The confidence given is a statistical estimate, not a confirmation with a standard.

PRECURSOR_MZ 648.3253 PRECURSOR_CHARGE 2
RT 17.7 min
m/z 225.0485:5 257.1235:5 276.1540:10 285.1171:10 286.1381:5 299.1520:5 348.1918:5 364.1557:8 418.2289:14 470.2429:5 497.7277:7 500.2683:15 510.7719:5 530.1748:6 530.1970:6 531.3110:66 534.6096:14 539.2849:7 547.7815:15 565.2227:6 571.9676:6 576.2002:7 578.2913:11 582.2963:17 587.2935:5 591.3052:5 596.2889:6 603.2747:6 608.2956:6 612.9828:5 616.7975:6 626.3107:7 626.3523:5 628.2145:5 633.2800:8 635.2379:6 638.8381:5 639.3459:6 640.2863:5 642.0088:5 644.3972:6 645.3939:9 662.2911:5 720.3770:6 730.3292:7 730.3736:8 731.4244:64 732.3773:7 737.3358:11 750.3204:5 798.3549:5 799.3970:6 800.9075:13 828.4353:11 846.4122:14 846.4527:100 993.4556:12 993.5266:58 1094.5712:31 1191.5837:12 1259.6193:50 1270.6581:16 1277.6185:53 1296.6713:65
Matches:
1) NSTFDSLLAAEK (0.99)
Chemical formula: C56H90N14O21
Mass error: -3.4 ppm
Matched intensity: 46%
Bond coverage: 9 of 11
Protein: Transcription factor tau 131 kDa subunit (TFC4, P33339)
Position in protein: 413-424
Observed mass: 1294.636 Da
Matched peaks:
276.1540 → y2+
285.1171 → b3-H2O+
418.2289 → y4+
531.3110 → y5+
539.2849 → y10-NH3++
547.7815 → y10++
565.2227 → b5+
582.2963 → y11-H2O++
591.3052 → y11++
635.2379 → b6-NH3+
644.3972 → y6+
731.4244 → y7+
828.4353 → y8-H2O+
846.4527 → y8+
993.5266 → y9+
1094.5712 → y10+

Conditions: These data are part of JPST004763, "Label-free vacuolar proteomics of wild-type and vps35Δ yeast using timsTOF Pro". Sampled organism(s): Saccharomyces cerevisiae. The sample: strain: BY4741; material: isolated vacuoles; genotype: vps35 deletion; time: stationary phase. The proteins had been digested by trypsin. The peptides were measured on timsTOF Pro.